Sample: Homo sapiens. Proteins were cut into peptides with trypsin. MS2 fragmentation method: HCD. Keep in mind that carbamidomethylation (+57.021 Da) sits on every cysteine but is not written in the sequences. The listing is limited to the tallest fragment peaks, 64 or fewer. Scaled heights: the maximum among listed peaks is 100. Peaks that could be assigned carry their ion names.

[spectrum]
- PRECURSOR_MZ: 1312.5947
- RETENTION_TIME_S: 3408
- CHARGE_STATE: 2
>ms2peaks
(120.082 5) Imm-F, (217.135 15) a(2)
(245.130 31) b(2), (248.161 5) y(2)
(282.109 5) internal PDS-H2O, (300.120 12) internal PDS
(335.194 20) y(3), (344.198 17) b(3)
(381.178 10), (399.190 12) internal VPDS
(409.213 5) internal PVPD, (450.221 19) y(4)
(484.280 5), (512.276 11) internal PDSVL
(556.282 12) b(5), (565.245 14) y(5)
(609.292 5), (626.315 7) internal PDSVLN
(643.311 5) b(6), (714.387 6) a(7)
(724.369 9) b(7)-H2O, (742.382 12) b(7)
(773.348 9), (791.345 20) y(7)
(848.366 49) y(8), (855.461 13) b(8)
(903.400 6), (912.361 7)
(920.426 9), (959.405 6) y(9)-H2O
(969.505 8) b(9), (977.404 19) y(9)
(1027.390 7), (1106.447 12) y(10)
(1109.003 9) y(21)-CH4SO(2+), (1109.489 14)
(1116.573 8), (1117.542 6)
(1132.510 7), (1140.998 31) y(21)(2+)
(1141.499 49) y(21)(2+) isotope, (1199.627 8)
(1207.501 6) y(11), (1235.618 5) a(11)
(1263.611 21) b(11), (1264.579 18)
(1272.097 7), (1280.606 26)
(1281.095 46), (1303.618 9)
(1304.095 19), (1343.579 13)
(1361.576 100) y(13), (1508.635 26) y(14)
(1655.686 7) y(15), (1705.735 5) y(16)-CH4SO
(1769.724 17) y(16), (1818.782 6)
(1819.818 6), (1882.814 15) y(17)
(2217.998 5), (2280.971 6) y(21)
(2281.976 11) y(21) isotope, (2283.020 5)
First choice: FPVPDSVLNM(+15.99)FPGTEEGPEDDSTK (confidence 0.99)
Mods: oxidation on M10
Theoretical neutral mass: 2623.1636 Da
Precursor mass error: +4.3 ppm
Precursor neutral mass: 2623.175 Da
Residues the ladder does not order: F1-P2, P4-D5, P12-G13, P18-E19, T23-K24